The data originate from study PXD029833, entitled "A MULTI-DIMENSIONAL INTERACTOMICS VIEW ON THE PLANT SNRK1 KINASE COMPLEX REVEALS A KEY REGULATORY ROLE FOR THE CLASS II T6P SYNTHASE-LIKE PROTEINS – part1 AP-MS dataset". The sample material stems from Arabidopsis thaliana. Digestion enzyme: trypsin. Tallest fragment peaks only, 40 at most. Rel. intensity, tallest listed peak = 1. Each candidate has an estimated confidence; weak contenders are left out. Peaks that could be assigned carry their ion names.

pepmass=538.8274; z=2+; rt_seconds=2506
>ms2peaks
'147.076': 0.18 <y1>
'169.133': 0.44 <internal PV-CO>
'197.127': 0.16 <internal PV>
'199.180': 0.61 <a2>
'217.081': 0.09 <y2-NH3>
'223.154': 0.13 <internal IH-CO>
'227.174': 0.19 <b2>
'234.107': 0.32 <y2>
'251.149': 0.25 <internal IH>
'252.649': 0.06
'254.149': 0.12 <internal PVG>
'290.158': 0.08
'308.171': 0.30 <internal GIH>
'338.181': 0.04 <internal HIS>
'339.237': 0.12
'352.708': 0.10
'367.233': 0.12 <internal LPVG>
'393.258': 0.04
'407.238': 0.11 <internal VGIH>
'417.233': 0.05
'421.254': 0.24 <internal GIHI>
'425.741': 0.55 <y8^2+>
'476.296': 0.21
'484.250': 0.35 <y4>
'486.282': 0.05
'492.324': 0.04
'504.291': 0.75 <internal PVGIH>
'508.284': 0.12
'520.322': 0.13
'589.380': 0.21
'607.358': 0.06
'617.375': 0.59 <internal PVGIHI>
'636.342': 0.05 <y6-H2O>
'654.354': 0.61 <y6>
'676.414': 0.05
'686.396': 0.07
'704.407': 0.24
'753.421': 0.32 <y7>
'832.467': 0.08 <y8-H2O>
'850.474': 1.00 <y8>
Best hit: ILPVGIHISQ
Reliability: 0.99
Elemental formula: C50H85N13O13
Calculated mass: 1075.6390 Da
Error: +1.2 ppm
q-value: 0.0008
From protein: Alpha,alpha-trehalose-phosphate synthase [UDP-forming] 5 (TPS5, O23617)
Organism: Arabidopsis thaliana
Measured neutral mass: 1075.640 Da
Cleavage: one end was not made by the enzyme
Order not fixed by the main ion series: G5-I6, H7-I8